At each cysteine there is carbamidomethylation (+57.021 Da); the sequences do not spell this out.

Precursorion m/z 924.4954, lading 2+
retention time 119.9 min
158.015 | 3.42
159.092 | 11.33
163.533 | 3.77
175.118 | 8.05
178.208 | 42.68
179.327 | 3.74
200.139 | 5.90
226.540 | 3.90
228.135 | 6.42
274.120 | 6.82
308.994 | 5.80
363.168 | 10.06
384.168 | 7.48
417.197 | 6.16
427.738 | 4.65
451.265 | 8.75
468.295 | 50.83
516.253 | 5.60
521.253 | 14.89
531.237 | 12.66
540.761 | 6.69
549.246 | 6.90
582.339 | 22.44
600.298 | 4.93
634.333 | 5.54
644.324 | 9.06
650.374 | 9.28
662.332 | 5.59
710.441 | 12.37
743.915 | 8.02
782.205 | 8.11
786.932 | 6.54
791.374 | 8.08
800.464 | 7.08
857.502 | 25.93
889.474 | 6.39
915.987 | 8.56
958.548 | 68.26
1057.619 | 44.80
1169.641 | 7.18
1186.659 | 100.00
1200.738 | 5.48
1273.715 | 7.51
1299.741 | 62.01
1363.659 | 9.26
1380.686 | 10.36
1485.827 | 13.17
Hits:
1) AGFSWIEVTFKNPPVR (0.99)
Modifications: none; Molecular formula: C88H130N22O22; Calculated monoisotopic mass: 1846.9730 Da; Cleavages seen: 10 of 15; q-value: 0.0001; Precursor neutral mass: 1846.976 Da; Order not shown by the fragments: A1-F3, F10-K11, P13-V15
Ion assignments:
- y1, 175.12
- y4, 468.30
- y5, 582.34
- y7, 857.50
- y8, 958.55
- y9, 1057.62
- y10, 1186.66
- y11, 1299.74
- y11++, 650.37
- y12, 1485.83
- y13++, 786.93
- b4, 363.17
- b5, 549.25
- b6, 662.33
- b7, 791.37
- b12, 1380.69
- y4-NH3, 451.27
- y10-NH3, 1169.64
- b5-H2O, 531.24
- b6-H2O, 644.32
- b12-NH3, 1363.66
- a5, 521.25
- a6, 634.33
- precursor-NH3++, 915.99
- int(SW), 274.12
- W immonium, 159.09

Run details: The biological material was derived from Macaca mulatta. The sample: material: depleted plasma; health: cortical injury of primary motor cortex; time: 14 days after injury (before second infusion). Digestion enzyme: trypsin. How were the spectra acquired? On Orbitrap Fusion Lumos, using HCD.